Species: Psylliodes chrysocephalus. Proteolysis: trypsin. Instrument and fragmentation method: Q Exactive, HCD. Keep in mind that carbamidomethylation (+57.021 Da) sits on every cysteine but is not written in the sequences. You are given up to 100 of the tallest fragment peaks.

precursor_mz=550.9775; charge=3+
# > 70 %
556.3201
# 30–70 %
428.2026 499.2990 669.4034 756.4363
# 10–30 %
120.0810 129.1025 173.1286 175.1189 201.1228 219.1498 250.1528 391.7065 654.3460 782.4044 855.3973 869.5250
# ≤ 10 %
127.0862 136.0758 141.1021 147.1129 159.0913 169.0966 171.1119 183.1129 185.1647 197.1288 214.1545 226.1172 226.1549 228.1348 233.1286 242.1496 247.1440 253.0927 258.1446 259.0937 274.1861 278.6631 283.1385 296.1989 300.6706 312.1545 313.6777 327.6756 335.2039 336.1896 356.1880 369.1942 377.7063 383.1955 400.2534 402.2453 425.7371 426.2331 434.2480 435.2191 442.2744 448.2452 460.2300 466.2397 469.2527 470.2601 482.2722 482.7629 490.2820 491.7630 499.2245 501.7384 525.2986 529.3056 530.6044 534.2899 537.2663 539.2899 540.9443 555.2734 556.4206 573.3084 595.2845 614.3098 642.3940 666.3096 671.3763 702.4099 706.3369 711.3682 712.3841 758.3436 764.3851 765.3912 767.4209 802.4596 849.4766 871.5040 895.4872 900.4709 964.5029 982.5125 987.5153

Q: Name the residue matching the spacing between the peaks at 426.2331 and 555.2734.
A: A difference of 129.0403 is observed; it matches glutamate (E), residue mass 129.0426.

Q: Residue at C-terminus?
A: It is arginine (R).

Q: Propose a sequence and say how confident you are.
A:
1. APKEEVQLSLGPQVR, probability 0.99

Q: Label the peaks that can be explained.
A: a2 (141.10), b2 (169.10), int. LG (171.11), int. LS-CO (173.13), y1 (175.12), int. LS-H2O (183.11), int. LS (201.12), int. QL-CO (214.15), int. PQ (226.12), int. PK (226.15), int. VQ (228.13), int. QL (242.15), y4(2+) (250.15), int. KE (258.14), int. EE (259.09), y2 (274.19), y5(2+) (278.66), int. GPQ (283.14), b6(2+) (327.68), y6(2+) (335.20), b7-NH3(2+) (383.20), b7(2+) (391.71), y3 (402.25), b4 (426.23), b8(2+) (448.25), int. EVQL (470.26), y4-NH3 (482.27), b9-H2O(2+) (482.76), y9-H2O(2+) (490.28), b9(2+) (491.76), y4 (499.30), b5-H2O (537.27), y5-NH3 (539.29), b5 (555.27), y5 (556.32), b6 (654.35), y6 (669.40), int. PKEEVQ (711.37), y7 (756.44), b7-H2O (764.39), b7 (782.40), y8 (869.53), b8 (895.49), b9-H2O (964.50), b9 (982.51)

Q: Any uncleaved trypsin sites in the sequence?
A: 1, on the C-terminal side of K3.

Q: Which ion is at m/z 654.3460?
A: The signal at m/z 654.3460 is annotated b6: the first 6 residues (APKEEV), charge 1+.

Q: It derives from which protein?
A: 40S ribosomal protein S14 (PSYICH_LOCUS3002, A0A9P0CHP1), residues 8 to 22.